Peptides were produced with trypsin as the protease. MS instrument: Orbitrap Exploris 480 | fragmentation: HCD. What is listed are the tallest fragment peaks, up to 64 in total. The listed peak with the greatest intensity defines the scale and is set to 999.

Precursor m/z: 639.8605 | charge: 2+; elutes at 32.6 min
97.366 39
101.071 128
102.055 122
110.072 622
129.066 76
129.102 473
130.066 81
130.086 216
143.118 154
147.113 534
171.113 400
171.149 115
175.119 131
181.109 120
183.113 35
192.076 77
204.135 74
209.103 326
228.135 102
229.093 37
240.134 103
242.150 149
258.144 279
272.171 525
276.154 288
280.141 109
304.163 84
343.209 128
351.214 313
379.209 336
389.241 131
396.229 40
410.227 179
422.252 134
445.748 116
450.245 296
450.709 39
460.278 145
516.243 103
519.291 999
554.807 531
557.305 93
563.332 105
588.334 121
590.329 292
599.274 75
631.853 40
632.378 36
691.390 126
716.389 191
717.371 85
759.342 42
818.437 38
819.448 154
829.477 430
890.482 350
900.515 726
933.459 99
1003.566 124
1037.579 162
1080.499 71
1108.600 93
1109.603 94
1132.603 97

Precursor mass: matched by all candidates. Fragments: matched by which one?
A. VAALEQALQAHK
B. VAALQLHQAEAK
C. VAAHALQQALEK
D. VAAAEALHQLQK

VAAHALQQALEK, listed as C. How many b and y ions match? 9 for A, 9 for B, 25 for C and 9 for D.

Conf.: 0.99
Peak labels:
y(1): 147.113
y(2): 276.154
y(3): 389.241
y(4): 460.278
y(5): 588.334
y(6): 716.389
y(7): 829.477
y(8): 900.515
y(9): 1037.579
y(9) 2+: 519.291
y(10): 1108.600
y(10) 2+: 554.807
y(11) 2+: 590.329
b(2): 171.113
b(3): 242.150
b(4): 379.209
b(5): 450.245
b(6): 563.332
b(7): 691.390
b(8): 819.448
b(8) 2+: 410.227
b(9): 890.482
b(9) 2+: 445.748
b(10): 1003.566
b(11): 1132.603
y(1)-H2O: 129.102
y(1)-NH3: 130.086
y(2)-H2O: 258.144
a(2): 143.118
a(4): 351.214
a(5): 422.252
int(AH-CO): 181.109
int(AH): 209.103
int(AAH): 280.141
immonium Q: 101.071
immonium E: 102.055
immonium H: 110.072
y(10) isotope: 1109.603